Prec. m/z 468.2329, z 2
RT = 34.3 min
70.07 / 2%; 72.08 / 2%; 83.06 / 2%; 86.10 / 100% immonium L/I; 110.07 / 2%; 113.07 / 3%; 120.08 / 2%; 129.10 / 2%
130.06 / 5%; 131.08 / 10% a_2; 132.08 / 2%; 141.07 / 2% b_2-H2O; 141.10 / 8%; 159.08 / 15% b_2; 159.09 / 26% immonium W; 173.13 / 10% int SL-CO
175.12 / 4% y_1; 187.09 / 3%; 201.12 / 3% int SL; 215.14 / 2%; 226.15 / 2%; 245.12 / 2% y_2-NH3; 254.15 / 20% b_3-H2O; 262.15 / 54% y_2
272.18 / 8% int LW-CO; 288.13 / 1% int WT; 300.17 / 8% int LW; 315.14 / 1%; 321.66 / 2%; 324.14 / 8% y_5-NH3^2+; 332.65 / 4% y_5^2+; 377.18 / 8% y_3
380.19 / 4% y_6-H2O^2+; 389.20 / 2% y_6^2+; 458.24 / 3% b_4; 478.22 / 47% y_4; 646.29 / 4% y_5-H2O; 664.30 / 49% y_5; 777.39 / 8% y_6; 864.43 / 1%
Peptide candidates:
1. ASLWTDSR - very high, 99%
Error: +0.4 ppm
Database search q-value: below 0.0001
Source protein: Xaa-Pro aminopeptidase 2 (XPNPEP2, E1B735)
Taxon: Bos taurus
Neutral mass: 934.451 Da

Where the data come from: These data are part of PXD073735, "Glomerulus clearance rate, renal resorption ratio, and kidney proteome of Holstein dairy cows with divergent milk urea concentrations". The sample comes from Bos taurus. Sample details: strain: German Holstein; material: kidney cortex and medulla; medium: total mixed ration, 15% crude protein. Digestion: trypsin. Source instrument: Q Exactive HF.